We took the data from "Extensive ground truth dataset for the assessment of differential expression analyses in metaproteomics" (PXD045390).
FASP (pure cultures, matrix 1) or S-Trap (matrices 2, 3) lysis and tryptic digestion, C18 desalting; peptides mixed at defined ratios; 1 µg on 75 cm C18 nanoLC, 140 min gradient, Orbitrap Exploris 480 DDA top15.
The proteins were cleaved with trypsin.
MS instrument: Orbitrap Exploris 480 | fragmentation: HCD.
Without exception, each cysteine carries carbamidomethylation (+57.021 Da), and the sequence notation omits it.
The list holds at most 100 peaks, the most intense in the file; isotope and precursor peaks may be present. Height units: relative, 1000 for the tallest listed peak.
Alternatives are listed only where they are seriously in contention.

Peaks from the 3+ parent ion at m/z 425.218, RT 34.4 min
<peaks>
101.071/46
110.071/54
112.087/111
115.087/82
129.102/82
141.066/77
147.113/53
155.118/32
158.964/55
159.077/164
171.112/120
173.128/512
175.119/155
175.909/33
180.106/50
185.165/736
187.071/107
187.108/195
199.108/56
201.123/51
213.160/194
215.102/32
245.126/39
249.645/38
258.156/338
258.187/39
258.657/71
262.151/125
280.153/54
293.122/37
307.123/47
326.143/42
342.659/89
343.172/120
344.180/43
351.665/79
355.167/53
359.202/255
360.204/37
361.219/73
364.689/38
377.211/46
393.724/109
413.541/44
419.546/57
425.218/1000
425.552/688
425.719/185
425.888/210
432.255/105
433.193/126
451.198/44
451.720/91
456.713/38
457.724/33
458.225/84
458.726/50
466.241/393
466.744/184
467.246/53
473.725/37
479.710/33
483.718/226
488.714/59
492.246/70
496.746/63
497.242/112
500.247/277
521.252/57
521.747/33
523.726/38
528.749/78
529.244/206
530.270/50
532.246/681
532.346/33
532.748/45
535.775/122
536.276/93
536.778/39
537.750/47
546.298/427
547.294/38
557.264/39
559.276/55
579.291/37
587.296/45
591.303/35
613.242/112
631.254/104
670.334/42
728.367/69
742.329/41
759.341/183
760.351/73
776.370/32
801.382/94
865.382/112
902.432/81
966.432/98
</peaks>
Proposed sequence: GERPFGDRPSR (near certain, 99%)
Molecular formula: C53H84N20O17
Theoretical neutral mass: 1272.6323 Da
Bond coverage: 7 of 10
Fragment assignments: 112.087 = imm(R-NH3), 159.077 = a2, 175.119 = y1, 180.106 = y3 2+, 187.071 = b2, 245.126 = y2-NH3, 249.645 = y4-NH3 2+, 258.156 = y4 2+, 258.657 = y4 2+ iso1, 262.151 = y2, 326.143 = b3-NH3, 343.172 = b3, 344.180 = y6 2+, 359.202 = y3, 360.204 = y3 iso1, 419.546 = prec-NH3 3+, 425.218 = prec 3+, 425.552 = prec 3+ iso1, 425.888 = prec 3+ iso2, 457.724 = y8-NH3 2+, 458.225 = b8 2+, 458.726 = b8 2+ iso1, 466.241 = y8 2+, 466.744 = y8 2+ iso1, 467.246 = y8 2+ iso2, 530.270 = internal-ERPF, 535.775 = y9-NH3 2+, 536.276 = y9-NH3 2+ iso1, 536.778 = y9-NH3 2+ iso2, 587.296 = b5, 670.334 = internal-PFGDRP, 759.341 = b7
Probably mixed in: VIPTGNDKEM(ox)R, charge 3, m/z 425.88; its peaks: 213.160 = b2, 451.198 = y3, 579.291 = y4, 865.382 = y7, 966.432 = y8